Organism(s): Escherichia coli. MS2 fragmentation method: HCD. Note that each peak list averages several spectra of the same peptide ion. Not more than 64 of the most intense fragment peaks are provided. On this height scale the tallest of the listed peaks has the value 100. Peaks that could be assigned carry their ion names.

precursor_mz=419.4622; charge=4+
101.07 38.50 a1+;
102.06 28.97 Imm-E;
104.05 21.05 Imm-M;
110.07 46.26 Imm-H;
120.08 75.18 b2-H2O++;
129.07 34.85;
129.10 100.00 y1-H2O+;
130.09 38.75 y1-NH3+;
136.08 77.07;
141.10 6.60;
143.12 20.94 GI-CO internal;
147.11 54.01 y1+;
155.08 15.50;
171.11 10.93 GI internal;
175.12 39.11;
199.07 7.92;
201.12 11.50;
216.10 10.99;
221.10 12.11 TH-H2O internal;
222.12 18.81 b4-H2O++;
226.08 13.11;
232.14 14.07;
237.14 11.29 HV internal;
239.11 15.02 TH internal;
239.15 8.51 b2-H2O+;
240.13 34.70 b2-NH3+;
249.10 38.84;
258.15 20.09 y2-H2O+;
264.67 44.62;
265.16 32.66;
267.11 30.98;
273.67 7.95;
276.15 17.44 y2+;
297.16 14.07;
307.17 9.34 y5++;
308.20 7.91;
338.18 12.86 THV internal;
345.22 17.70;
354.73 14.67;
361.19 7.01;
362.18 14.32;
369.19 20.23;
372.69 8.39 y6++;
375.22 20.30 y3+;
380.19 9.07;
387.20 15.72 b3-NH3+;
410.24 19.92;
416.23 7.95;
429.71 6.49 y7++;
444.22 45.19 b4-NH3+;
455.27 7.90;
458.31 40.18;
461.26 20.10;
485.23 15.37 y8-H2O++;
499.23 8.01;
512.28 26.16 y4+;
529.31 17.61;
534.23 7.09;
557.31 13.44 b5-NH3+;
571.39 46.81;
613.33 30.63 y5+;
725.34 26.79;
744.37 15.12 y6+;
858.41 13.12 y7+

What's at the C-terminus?
Lysine, i.e. K.

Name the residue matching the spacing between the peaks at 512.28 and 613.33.
Measured gap 101.05 versus residue mass 101.05: a match to threonine (T).

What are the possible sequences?
* QKFGINENMTHVEK (confident, 99%)

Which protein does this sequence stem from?
Universal stress protein E (uspE, P0AAC0), residues 234 to 247.